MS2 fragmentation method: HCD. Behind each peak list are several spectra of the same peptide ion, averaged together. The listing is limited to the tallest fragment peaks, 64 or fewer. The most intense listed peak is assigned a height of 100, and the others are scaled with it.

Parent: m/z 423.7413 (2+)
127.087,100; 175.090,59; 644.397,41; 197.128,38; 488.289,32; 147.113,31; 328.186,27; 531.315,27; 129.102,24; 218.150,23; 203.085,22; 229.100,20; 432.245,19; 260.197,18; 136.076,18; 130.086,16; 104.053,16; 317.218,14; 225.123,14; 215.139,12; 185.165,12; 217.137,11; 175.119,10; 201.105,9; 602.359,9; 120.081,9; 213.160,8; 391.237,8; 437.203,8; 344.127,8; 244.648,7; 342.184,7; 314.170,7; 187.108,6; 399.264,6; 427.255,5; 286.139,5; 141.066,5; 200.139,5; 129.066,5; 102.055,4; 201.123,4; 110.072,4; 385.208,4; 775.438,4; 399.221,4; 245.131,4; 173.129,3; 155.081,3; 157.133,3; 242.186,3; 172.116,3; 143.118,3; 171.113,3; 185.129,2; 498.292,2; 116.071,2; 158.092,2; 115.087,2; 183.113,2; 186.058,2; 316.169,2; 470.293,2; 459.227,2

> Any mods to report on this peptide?
No, nothing to report.

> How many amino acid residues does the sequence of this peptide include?
It has 8 residues.

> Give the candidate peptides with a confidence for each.
- AMLVDVAK (prob. 99%)

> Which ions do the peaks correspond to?
147.113: y1
218.150: y2
317.218: y3
432.245: y4
531.315: y5
644.397: y6
775.438: y7
203.085: b2
316.169: b3
129.102: y1-H2O
130.086: y1-NH3
200.139: y2-H2O
201.123: y2-NH3
175.090: a2
286.139: int DVA
314.170: int VDV
328.186: int LVD
385.208: int VDVA
427.255: int LVDV
459.227: int MLVD
104.053: immonium M

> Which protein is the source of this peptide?
4-alpha-glucanotransferase (malQ, P15977), residues 169 to 176.